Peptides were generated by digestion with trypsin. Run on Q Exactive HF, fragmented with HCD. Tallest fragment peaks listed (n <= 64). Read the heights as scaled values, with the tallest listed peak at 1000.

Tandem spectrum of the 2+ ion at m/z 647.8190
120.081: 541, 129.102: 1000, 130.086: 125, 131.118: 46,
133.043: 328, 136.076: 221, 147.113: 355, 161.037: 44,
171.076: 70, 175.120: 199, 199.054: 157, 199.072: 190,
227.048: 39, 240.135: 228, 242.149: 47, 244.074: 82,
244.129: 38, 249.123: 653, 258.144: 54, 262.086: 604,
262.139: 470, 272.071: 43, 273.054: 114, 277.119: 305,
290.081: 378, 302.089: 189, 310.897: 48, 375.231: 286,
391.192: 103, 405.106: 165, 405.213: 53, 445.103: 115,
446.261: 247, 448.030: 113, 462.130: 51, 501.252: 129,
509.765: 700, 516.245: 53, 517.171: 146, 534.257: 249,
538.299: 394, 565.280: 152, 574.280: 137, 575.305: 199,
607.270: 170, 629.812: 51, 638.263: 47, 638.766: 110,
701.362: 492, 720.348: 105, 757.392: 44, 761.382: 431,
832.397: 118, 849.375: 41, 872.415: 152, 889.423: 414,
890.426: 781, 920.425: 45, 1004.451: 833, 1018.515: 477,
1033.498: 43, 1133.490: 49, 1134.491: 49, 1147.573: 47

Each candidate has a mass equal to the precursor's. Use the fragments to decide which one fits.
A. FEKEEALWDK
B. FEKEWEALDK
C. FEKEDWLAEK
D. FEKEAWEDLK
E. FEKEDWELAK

Best fit: B

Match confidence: near certain, 99%
Assigned peaks: y1-18 at 129.102, y7 at 890.426, y8^2 at 509.765, a2 at 249.123, imm. F at 120.081, y8 at 1018.515, y2 at 262.139, y6 at 761.382, y1 at 147.113, b2 at 277.119, y3 at 375.231, b4 at 534.257, y4 at 446.261, int(EK-18) at 240.135, y5 at 575.305, y7-18 at 872.415, y9-18^2 at 565.280, y9^2 at 574.280, y8-17^2 at 501.252, y1-17 at 130.086, b5 at 720.348, int(EK) at 258.144, b3 at 405.213, b4-18 at 516.245, y9 at 1147.573, b7 at 920.425, b8 at 1033.498, b6 at 849.375, y2-18 at 244.129
Likely interfering peptide: C[Carbamidomethyl]EDGMYYISR/2 at m/z 647.26, with y1 at 175.120, b2 at 290.081, b3 at 405.106, b4 at 462.130, y4 at 538.299, y5 at 701.362, y7 at 889.423, y8 at 1004.451, y9 at 1133.490